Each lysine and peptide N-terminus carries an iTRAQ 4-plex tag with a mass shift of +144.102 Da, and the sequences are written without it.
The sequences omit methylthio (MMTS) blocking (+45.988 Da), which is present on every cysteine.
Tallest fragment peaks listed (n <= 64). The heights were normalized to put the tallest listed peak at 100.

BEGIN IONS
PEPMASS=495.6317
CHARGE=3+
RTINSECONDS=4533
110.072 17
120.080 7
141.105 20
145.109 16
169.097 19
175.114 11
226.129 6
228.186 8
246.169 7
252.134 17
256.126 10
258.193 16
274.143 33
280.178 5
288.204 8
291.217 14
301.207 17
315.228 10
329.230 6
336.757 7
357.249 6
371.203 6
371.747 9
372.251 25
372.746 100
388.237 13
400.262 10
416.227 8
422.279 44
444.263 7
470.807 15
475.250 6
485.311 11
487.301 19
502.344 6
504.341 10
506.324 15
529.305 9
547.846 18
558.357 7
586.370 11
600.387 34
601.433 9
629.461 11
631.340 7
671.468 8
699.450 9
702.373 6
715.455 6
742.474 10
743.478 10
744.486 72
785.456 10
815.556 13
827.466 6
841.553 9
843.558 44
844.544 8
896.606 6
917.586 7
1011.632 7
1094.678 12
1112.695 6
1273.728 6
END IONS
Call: LVKDVPATVPAS
Confidence: 99%
Next best: none
Matched intensity: 53%; Cleavages seen: 8 of 11; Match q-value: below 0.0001; Source protein: Uncharacterized protein (DN052_15265, A0A2W1KCF7); Organism: Acidithiobacillus ferrooxidans; Measured neutral mass: 1483.873 Da; Stretches of unproven order: V2-K3, P10-S12
Peak labels: 372.75 = b4++, 744.49 = b4+, 843.56 = b5+, 422.28 = b5++, 274.14 = y3+, 169.10 = int(PA), 487.30 = int(VKD), 547.85 = b8-H2O++, 145.11 = cleaved tag, 258.19 = b1+, 506.32 = b7++, 470.81 = b6++, 815.56 = a5+, 1094.68 = b8-H2O+, 586.37 = int(VKDV), 629.46 = b3+, 256.13 = y3-H2O+, 315.23 = b3++, 1011.63 = b7+, 1112.70 = b8+

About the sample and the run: Sample: Acidithiobacillus ferrooxidans ATCC 53993. Sample conditions: strain: ATCC 53993; material: cells; itraq mix: control (114), adapted to 100 mM CdSO4 (115), 60 min shock in 75 mM CdSO4 (116). Peptides were generated by digestion with trypsin. Instrument: TripleTOF 5600.